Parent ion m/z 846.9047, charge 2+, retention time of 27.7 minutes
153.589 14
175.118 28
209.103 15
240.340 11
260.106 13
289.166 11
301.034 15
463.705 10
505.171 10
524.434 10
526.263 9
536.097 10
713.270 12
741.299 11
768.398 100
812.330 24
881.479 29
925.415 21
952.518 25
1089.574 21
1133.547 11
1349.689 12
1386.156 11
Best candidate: VC[Carbamidomethyl]SQEHALPGPVQDR, highly likely
Elemental formula: C70H113N23O24S
Share of listed intensity explained: 69%
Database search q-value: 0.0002
Precursor neutral mass: 1691.795 Da
Residues whose order the peaks leave open: V1-C2, S3-E5, P9-D14
Ions assigned:
ion	m/z
y1	175.118
y7	768.398
y8	881.479
y9	952.518
y10	1089.574
b2	260.106
b6	741.299
b7	812.330
b8	925.415
internal HA	209.103
internal C[Carbamidomethyl]SQE	505.171

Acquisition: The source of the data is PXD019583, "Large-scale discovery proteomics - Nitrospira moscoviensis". This sample is of Nitrospira moscoviensis origin. Sample conditions: run type: fraction series; strain: M-1; genome: NZ_CP011801.1; material: cells; medium: NOB mineral salts medium with nitrite; setting: membrane bioreactor, steady state; extract: soluble protein fraction, high pH reversed-phase fractionated; fraction: high pH fraction 3. Cleavage enzyme: trypsin. Data acquired on Q Exactive.